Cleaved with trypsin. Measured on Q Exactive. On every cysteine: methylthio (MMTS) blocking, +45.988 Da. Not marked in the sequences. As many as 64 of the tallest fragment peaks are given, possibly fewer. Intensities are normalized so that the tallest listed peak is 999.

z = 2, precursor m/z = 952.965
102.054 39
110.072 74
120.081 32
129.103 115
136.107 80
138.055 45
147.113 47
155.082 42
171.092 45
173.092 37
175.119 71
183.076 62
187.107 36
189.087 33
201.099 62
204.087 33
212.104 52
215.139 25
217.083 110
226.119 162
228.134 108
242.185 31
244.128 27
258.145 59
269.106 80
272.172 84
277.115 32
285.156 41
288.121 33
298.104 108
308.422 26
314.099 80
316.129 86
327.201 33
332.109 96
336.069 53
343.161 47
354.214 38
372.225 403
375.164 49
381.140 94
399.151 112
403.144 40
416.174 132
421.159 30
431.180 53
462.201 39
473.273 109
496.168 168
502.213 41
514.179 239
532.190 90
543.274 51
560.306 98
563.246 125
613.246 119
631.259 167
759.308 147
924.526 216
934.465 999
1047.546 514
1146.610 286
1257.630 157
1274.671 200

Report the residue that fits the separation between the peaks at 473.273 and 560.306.
That is a gap of 87.033, so it matches serine (S) (residue mass 87.032).

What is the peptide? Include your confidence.
1) EADTDVQVLPNYSTPQK | secure

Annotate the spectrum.
102.054 → a1+
129.103 → y1-H2O+
147.113 → y1+
173.092 → a2+
183.076 → b2-H2O+
189.087 → internal ST
212.104 → internal PN
217.083 → internal DT
226.119 → internal PQ
228.134 → internal VQ
258.145 → y2-NH3+
288.121 → a3+
298.104 → b3-H2O+
314.099 → internal DTD-H2O
327.201 → internal VQV
332.109 → internal DTD
343.161 → internal DVQ
354.214 → y3-H2O+
372.225 → y3+
375.164 → internal PNY
399.151 → b4-H2O+
403.144 → internal ADTD
431.180 → internal DTDV
462.201 → internal PNYS
473.273 → y4+
514.179 → b5-H2O+
532.190 → b5+
543.274 → y5-NH3+
560.306 → y5+
563.246 → internal PNYST
613.246 → b6-H2O+
631.259 → b6+
934.465 → y8+
1047.546 → y9+
1146.610 → y10+
1274.671 → y11+

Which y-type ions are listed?
y1, y3, y4, y5, y8, y9, y10 and y11.